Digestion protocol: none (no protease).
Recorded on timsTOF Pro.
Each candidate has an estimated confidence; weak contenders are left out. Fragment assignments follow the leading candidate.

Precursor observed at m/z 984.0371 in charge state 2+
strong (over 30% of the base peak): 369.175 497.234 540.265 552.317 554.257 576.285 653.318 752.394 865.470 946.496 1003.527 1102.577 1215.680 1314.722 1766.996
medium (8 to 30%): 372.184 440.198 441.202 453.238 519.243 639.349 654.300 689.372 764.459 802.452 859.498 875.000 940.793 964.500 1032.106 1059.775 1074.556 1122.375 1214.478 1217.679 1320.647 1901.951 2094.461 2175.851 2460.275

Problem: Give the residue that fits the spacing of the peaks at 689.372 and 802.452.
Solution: Peak-to-peak difference 113.080; matches leucine or isoleucine (L/I), residue mass 113.084.

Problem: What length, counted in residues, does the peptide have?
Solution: A total of 21 residues.

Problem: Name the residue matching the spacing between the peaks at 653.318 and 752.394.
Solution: It works out to 99.076, which fits valine (V) (residue mass 99.068).

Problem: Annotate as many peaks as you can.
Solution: 576.285 -> y5, 689.372 -> y6, 802.452 -> y7, 946.496 -> y9, 1003.527 -> y10, 1215.680 -> y12, 1766.996 -> y19, 369.175 -> b4, 497.234 -> b6, 554.257 -> b7, 653.318 -> b8, 752.394 -> b9, 865.470 -> b10, 875.000 -> y19-H2O++

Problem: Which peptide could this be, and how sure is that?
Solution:
1. [Acetyl]-ASPAAGGVVIVGSGLIGRSWA - 0.99

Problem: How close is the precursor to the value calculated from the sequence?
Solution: Referenced to the computed m/z of 984.0391, the error is -2.0 ppm.